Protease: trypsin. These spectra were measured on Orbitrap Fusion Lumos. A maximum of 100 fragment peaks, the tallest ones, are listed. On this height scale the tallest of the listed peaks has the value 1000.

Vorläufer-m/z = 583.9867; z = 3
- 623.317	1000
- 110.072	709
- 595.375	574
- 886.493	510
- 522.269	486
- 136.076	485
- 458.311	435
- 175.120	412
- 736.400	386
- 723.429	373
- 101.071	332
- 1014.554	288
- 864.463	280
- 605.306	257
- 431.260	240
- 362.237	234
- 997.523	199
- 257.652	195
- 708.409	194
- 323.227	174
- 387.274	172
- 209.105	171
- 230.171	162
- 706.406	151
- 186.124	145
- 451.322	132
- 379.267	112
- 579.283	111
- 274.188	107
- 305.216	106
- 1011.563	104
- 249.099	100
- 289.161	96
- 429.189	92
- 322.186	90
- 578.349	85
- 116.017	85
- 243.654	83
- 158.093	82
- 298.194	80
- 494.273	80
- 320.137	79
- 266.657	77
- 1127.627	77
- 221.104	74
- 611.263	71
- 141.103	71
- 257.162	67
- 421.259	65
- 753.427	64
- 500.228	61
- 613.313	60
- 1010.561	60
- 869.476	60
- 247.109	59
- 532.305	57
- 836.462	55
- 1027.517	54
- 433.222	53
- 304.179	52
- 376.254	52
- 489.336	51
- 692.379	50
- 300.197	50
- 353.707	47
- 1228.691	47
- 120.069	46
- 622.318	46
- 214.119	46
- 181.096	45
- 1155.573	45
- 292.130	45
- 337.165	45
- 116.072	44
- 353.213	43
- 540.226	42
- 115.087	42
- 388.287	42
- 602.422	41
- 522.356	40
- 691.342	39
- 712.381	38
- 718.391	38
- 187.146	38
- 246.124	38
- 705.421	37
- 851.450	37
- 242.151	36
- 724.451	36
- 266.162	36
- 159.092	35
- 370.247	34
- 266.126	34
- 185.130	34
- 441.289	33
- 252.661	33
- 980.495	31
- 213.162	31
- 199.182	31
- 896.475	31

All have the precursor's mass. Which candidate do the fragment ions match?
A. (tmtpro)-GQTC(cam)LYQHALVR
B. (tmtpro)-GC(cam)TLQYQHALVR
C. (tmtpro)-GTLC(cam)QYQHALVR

The peptide is (tmtpro)-GC(cam)TLQYQHALVR (B). Per candidate, the matched b and y ions number 11 for A, 17 for B and 13 for C.

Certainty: 99%
Ions assigned:
mz,ion
175.120,y1
274.188,y2
387.274,y3
458.311,y4
595.375,y5
723.429,y6
886.493,y7
1014.554,y8
1127.627,y9
1228.691,y10
362.237,b1
522.269,b2
623.317,b3
736.400,b4
864.463,b5
1027.517,b6
1155.573,b7
158.093,y1-NH3
257.162,y2-NH3
370.247,y3-NH3
441.289,y4-NH3
578.349,y5-NH3
706.406,y6-NH3
353.707,y6-NH3++
869.476,y7-NH3
997.523,y8-NH3
605.306,b3-H2O
718.391,b4-H2O
494.273,a2
708.409,a4
836.462,a5
185.130,internal AL
209.105,internal HA
213.162,internal LV
242.151,internal LQ
266.126,internal QH
292.130,internal QY
322.186,internal HAL
337.165,internal QHA
421.259,internal HALV
429.189,internal YQH
500.228,internal YQHA
101.071,Q immonium
110.072,H immonium
136.076,Y immonium
305.216,cleaved tag